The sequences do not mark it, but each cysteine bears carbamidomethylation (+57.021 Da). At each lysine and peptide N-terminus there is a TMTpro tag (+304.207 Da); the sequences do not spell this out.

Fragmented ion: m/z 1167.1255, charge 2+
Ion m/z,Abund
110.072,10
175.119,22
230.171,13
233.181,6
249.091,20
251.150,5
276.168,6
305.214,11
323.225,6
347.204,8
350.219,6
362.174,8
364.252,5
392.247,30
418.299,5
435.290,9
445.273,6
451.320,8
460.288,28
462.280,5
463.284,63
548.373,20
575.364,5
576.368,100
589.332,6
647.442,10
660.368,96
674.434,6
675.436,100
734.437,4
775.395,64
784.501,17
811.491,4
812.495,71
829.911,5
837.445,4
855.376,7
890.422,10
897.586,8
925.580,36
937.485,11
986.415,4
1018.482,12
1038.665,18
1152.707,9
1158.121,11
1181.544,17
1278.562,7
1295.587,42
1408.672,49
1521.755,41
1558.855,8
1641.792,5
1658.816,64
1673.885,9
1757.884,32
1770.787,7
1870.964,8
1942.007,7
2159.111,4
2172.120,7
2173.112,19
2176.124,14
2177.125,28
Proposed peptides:
- SAIVHLINYQDDAELATR, 0.99
Modifications: only the fixed ones | Precursor mass error: +0.7 ppm | Explained intensity: 86% | Backbone bonds with an ion: 17 of 17 | Species: Homo sapiens | Neutral mass: 2332.236 Da | Order taken from the database: none
Peaks accounted for: y1 (175.119); y2 (276.168); y3 (347.204); y4 (460.288); y5 (589.332); y6 (660.368); y7 (775.395); y8 (890.422); y9 (1018.482); y10 (1181.544); y11 (1295.587); y12 (1408.672); y13 (1521.755); y14 (1658.816); y14 2+ (829.911); y15 (1757.884); y16 (1870.964); y17 (1942.007); b1 (392.247); b2 (463.284); b3 (576.368); b4 (675.436); b5 (812.495); b6 (925.580); b7 (1038.665); b8 (1152.707); b11 (1558.855); b12 (1673.885); b12 2+ (837.445); b14 2+ (937.485); y11-NH3 (1278.562); y14-NH3 (1641.792); b2-H2O (445.273); a1 (364.252); a2 (435.290); a3 (548.373); a4 (647.442); a5 (784.501); a6 (897.586); p-H2O 2+ (1158.121); HL internal (251.150); IVH internal (350.219); imm(H) (110.072); tag ion (305.214)

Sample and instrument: Host proteins cross-linked to influenza A haemagglutinin were knocked down by siRNA in A549 cells, and the effect on the host proteome and on haemagglutinin glycosylation after infection was measured. Full proteome and glycopeptide-enriched samples were TMT-labelled, pooled and pre-fractionated before LC-MS/MS; these runs are full-proteome fractions of one TMT set. Experimental condition: organism: Homo sapiens; influenza A virus; strain: A549; material: cells; fraction: F13. The sample was digested using trypsin. These are HCD spectra.